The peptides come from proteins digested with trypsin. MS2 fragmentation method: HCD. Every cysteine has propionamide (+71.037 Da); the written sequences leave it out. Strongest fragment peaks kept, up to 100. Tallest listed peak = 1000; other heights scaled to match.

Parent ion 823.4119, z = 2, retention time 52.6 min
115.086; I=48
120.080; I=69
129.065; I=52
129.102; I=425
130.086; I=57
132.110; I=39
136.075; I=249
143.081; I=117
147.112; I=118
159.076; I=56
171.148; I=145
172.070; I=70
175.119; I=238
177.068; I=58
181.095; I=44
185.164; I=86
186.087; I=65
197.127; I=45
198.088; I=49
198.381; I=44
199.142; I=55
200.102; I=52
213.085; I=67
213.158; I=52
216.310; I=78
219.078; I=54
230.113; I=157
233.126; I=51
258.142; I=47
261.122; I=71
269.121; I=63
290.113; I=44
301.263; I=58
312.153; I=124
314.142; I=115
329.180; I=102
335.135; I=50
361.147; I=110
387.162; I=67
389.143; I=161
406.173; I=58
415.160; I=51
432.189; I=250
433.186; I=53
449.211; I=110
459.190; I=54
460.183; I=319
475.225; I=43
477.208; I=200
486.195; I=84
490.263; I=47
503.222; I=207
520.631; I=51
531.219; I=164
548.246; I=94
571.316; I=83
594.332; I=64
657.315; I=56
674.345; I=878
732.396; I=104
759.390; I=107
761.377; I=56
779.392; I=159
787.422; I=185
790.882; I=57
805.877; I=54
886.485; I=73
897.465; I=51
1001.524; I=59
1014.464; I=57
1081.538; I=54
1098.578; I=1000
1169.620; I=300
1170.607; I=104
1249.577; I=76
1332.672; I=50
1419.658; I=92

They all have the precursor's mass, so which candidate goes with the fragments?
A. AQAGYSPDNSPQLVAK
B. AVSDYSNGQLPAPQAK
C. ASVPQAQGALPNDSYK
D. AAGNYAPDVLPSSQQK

Result: D, AAGNYAPDVLPSSQQK.

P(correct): 99%
Identified fragments: a2+ (115.09); internal AG (129.07); y1-H2O+ (129.10); y1-NH3+ (130.09); Y immonium (136.08); b2+ (143.08); y1+ (147.11); internal GN (172.07); internal VL-CO (185.16); b3+ (200.10); internal PD (213.09); internal VL (213.16); y2-NH3+ (258.14); internal PDV (312.15); b4+ (314.14); internal GNY (335.14); internal AGNY (406.17); a5+ (449.21); b5-H2O+ (459.19); b5-NH3+ (460.18); b5+ (477.21); y4+ (490.26); b6-NH3+ (531.22); b6+ (548.25); y6-NH3+ (657.32); y6+ (674.35); y15-NH3++ (779.39); y7+ (787.42); y8+ (886.49); y9+ (1001.52); y10-NH3+ (1081.54); y10+ (1098.58); y11+ (1169.62); y12+ (1332.67)